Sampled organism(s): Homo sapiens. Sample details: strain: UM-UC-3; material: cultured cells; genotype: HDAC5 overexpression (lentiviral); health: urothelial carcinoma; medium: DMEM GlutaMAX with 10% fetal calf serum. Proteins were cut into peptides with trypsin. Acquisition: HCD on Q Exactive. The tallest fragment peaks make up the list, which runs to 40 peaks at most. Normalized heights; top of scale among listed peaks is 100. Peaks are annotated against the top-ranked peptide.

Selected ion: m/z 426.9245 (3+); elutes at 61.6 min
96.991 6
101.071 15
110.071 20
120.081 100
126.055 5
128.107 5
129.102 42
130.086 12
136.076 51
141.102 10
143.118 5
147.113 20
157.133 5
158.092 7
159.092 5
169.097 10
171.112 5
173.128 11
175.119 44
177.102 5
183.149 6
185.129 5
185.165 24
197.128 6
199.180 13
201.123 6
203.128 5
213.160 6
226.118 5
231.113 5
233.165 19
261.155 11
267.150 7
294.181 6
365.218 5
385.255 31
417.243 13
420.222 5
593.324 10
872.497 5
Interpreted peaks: 175.119 -> y1+, 385.255 -> y3+, 872.497 -> y8+, 213.160 -> b2+, 158.092 -> y1-NH3+, 185.165 -> a2+, 226.118 -> internal PAG, 420.222 -> internal PPPAG, 136.076 -> imm(Y)
Best match: VLPPPAGYVPIR (good, 90%)
Mods: none; Elemental formula: C62H99N15O14; Calculated monoisotopic mass: 1277.7496 Da; Bonds covered: 4 of 11; Protein: Splicing factor 3B subunit 1 (SF3B1, O75533); Species: Homo sapiens; Neutral mass: 1277.752 Da; Residues the ladder does not order: V1-L2, P5-V9, P10-I11